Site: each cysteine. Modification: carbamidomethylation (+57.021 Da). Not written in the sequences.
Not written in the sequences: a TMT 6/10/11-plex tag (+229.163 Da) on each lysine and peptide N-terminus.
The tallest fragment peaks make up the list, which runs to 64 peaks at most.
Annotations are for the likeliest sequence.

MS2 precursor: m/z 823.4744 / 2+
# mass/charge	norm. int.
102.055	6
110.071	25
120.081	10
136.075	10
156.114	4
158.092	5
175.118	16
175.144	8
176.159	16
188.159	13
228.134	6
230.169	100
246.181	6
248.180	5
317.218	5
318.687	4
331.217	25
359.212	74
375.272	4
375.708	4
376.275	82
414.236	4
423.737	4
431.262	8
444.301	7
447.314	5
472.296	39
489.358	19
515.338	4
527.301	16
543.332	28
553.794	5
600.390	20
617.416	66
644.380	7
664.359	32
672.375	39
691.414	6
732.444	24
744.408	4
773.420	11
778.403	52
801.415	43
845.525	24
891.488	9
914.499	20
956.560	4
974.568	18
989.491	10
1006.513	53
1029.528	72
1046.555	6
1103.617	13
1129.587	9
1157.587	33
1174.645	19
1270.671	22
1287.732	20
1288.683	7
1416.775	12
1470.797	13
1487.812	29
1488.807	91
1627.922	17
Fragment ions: 376.275 y1; 489.358 y2; 617.416 y3; 732.444 y4; 845.525 y5; 974.568 y6; 1103.617 y7; 1174.645 y8; 1287.732 y9; 359.212 b1; 472.296 b2; 543.332 b3; 672.375 b4; 801.415 b5; 914.499 b6; 1029.528 b7; 1157.587 b8; 1270.671 b9; 600.390 y3-NH3; 956.560 y6-H2O; 331.217 a1; 444.301 a2; 515.338 a3; 644.380 a4; 773.420 a5; 1129.587 a8; 102.055 imm(E); 230.169 whole tag
Best hit: ELAEELDQIK
Confidence: 0.99
Next best: none found
Modified residues: only the fixed ones; Formula: C67[13C]8H126N14[15N]2O24; Theoretical neutral mass: 1644.9340 Da; Intensity explained: 62%; Bonds covered: 9 of 9; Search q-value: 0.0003; Protein match: Dynactin subunit 2 (NEMVEDRAFT_v1g242304, A7S251); Residues: 111-120; Organism: Nematostella vectensis; Neutral mass: 1644.934 Da; Order taken from the database: none

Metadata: Source species: Nematostella vectensis. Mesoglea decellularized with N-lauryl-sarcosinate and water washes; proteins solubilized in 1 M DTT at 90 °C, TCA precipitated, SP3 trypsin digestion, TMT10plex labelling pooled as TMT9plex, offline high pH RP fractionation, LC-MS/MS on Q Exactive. Experimental condition: material: decellularized mesoglea (extracellular matrix). Enzyme used for proteolysis: trypsin. Measurements were performed with Q Exactive as the instrument.